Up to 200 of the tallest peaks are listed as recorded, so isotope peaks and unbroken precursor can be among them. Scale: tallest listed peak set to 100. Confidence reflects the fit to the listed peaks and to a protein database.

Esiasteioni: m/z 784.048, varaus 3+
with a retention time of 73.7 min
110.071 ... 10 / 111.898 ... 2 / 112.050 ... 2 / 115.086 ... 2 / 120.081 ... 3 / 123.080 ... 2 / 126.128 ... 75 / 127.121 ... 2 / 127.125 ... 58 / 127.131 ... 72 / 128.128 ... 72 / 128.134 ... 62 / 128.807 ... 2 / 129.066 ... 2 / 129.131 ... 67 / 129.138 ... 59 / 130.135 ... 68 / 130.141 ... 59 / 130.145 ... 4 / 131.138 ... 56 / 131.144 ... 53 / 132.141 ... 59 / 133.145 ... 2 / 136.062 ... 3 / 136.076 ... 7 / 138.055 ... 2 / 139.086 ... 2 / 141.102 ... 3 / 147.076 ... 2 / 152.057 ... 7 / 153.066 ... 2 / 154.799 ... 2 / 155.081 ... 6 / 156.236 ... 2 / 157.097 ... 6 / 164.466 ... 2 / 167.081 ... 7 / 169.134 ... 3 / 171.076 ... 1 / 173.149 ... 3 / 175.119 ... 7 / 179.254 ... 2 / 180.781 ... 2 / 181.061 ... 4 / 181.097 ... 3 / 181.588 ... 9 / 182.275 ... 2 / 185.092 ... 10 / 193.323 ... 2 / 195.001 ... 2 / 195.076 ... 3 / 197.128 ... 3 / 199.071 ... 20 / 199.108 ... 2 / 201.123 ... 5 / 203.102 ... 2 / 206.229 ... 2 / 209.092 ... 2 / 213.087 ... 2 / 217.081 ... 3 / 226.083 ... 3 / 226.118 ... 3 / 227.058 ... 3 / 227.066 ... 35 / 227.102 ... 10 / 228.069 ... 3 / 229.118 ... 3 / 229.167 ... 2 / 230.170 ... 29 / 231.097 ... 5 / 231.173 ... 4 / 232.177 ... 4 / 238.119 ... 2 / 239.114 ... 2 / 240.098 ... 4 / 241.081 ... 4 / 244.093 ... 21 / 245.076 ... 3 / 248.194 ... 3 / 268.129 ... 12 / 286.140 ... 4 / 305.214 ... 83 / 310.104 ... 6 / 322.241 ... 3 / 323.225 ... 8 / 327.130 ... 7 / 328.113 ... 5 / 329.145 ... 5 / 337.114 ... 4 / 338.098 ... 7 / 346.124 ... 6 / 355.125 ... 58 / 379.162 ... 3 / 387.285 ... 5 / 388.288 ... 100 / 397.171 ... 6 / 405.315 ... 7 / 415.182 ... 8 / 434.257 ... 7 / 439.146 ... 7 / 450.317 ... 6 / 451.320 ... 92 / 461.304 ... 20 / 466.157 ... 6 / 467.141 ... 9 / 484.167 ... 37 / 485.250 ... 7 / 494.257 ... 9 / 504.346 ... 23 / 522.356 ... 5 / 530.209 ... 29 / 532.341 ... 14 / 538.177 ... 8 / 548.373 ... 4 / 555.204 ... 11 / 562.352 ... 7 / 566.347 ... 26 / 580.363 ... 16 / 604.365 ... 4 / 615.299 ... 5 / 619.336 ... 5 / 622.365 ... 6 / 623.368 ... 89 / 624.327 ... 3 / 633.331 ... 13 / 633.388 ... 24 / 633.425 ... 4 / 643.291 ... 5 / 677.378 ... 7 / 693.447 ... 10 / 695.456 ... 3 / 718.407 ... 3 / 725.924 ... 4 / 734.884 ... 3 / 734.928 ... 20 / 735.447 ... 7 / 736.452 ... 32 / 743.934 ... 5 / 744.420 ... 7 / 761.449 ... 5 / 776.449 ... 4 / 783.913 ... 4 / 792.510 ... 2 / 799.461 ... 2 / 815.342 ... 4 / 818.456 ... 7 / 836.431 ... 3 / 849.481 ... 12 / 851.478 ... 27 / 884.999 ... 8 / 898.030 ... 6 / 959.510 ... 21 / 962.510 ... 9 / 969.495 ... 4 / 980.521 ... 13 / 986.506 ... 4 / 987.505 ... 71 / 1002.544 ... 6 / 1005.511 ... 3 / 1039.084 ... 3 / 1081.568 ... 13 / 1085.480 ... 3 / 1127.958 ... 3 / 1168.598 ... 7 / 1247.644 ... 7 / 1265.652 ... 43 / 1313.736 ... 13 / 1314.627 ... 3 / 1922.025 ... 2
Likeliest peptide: [Acetyl]-S[Phospho]DQEAK[TMTpro]PSTEDLGDK[TMTpro]
Assignment confidence: secure
Modified residues: acetylation on the N-terminus, phosphorylation on S1, a TMTpro tag on K6 and a TMTpro tag on K15
Chemical formula: C83[13C]14H159N20[15N]4O40P
Share of listed intensity explained: 72%
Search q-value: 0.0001
Peak labels:
451.32	y1
623.37	y3
305.21	whole tag
126.13	tag reporter
128.13	tag reporter
127.13	tag reporter
987.51	b6-H3PO4
130.14	tag reporter
129.13	tag reporter
128.13	tag reporter
130.14	tag reporter
132.14	tag reporter
129.14	tag reporter
355.13	b3-H3PO4
127.13	tag reporter
131.14	tag reporter
131.14	tag reporter
1265.65	y9
484.17	b4-H3PO4
227.07	b2-H3PO4
736.45	y4
530.21	internal PSTED
851.48	y5
566.35	y2
633.39	internal EAK[TMTpro]
504.35	internal AK[TMTpro]
244.09	internal DQ
980.52	y6
1081.57	y7
633.33	y9++
849.48	y10++
268.13	internal PST-H2O
555.20	b5-H3PO4
185.09	internal PS
962.51	y6-H2O
494.26	b6-H3PO4++
885.00	y11++
415.18	internal PSTE
1247.64	y9-H2O
167.08	internal PS-H2O
1168.60	y8
346.12	internal TED
157.10	internal PS-CO
231.10	internal TE
329.15	internal QEA
643.29	internal PSTEDL
761.45	internal QEAK[TMTpro]
201.12	internal DL-CO
328.11	internal TED-H2O
130.15	tag reporter
286.14	internal PST
245.08	internal ED
624.33	y9-H2O++
229.12	internal DL
1085.48	b6
217.08	internal ED-CO
228.07	b2-H3PO4 M+1
213.09	internal TE-H2O
203.10	internal TE-CO
127.12	tag reporter
133.15	tag reporter

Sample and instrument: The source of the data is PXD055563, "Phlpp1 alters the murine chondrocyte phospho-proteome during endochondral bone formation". Taxonomy: Mus musculus. Experimental condition: material: chondrocytes; extract: phosphopeptide enriched (Fe-NTA); fraction: 05. Protein digestion was performed with trypsin. Spectra were acquired on Orbitrap Fusion Lumos.